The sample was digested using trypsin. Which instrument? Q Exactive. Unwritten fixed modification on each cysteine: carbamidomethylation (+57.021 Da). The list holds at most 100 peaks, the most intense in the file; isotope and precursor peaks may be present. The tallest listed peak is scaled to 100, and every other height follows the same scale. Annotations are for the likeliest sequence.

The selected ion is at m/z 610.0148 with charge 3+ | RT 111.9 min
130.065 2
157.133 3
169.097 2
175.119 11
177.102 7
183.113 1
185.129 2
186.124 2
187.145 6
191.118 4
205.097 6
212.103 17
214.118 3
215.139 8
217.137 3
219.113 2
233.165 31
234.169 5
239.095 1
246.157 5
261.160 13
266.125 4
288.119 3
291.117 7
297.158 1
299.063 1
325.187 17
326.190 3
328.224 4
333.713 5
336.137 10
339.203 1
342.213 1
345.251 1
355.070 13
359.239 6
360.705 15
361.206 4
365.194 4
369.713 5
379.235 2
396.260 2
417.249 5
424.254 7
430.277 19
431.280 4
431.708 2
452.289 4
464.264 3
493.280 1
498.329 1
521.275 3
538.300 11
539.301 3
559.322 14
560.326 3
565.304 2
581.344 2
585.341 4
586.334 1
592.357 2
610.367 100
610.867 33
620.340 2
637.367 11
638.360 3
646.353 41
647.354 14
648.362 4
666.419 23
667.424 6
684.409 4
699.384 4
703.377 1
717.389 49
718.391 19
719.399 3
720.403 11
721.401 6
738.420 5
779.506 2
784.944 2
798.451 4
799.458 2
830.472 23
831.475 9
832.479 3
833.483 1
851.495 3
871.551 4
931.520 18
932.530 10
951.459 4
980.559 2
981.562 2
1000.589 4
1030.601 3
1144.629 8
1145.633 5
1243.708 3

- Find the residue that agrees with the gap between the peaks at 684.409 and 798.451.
  Peak-to-peak difference 114.042; matches asparagine (N), residue mass 114.043.

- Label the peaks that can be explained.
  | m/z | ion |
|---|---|
| 175.119 | y1 |
| 246.157 | y2 |
| 359.239 | y3 |
| 430.277 | y4 |
| 559.322 | y5 |
| 646.353 | y6 |
| 717.389 | y7 |
| 830.472 | y8 |
| 931.520 | y9 |
| 1030.601 | y10 |
| 1144.629 | y11 |
| 1243.708 | y12 |
| 261.160 | b2 |
| 585.341 | b5 |
| 684.409 | b6 |
| 798.451 | b7 |
| 342.213 | y3-17 |
| 699.384 | y7-18 |
| 980.559 | b9-18 |
| 233.165 | a2 |
| 157.133 | LA-28 internal |
| 185.129 | LA internal |
| 186.124 | VN-28 internal |
| 187.145 | TL-28 internal |
| 212.103 | PN internal |
| 214.118 | VN internal |
| 215.139 | TL internal |
| 288.119 | ASE internal |
| 325.187 | LPN internal |
| 424.254 | PNLV internal |
| 538.300 | PNLVN internal |
| 637.367 | PNLVNV internal |
| 234.169 | a2 M+1 |
| 326.190 | LPN internal M+1 |
| 431.280 | y4 M+1 |
| 539.301 | PNLVN internal M+1 |
| 560.326 | y5 M+1 |
| 647.354 | y6 M+1 |
| 648.362 | y6 M+2 |
| 718.391 | y7 M+1 |
| 719.399 | y7 M+2 |
| 799.458 | b7 M+1 |
| 831.475 | y8 M+1 |
| 832.479 | y8 M+2 |
| 833.483 | y8 M+3 |
| 932.530 | y9 M+1 |
| 981.562 | b9-18 M+1 |
| 1145.633 | y11 M+1 |

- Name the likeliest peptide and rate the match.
  FLPNLVNVTLASEALAR
Est. probability: 0.99

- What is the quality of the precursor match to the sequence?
  Calculated m/z 610.0158 implies an error of -1.6 ppm.

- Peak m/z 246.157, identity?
  The signal at m/z 246.157 is annotated y2: the last 2 residues (AR), charge 1+.